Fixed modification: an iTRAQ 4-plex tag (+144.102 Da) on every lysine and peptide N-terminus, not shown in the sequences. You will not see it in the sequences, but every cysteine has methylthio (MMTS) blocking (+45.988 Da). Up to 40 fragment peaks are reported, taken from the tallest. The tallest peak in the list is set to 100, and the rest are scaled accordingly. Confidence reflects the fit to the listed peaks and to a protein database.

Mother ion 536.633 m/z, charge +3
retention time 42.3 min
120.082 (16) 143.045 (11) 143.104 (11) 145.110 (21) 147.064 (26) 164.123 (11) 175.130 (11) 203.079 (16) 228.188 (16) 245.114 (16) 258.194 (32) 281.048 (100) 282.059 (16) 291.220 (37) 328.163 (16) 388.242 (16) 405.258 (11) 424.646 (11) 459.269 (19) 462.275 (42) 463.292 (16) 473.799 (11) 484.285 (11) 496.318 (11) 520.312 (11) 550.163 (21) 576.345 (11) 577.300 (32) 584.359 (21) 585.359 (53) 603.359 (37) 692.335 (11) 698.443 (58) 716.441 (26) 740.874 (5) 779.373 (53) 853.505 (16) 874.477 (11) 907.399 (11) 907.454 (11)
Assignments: 291.220 [y(1)], 405.258 [y(2)], 462.275 [y(3)], 577.300 [y(4)], 692.335 [y(5)], 779.373 [y(6)], 258.194 [b(1)], 603.359 [b(4)], 716.441 [b(5)], 585.359 [b(4)-H2O], 698.443 [b(5)-H2O], 120.082 [immonium F], 145.110 [cleaved tag]
Assignment: LPFTLLSDDGNK 99%
Formula: C67[13C]6H118N16[15N]2O22; Theoretical neutral mass: 1606.8810 Da; From protein: Peroxiredoxin Q, chloroplastic (COLO4_21219, A0A1R3IUW5); Observed mass: 1606.877 Da; Residues whose order the peaks leave open: P2-T4

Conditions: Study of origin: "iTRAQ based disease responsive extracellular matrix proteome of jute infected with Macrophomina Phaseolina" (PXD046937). The origin of the sample is Corchorus olitorius. For digestion, trypsin was used. Tandem mass spectra were obtained on TripleTOF 6600.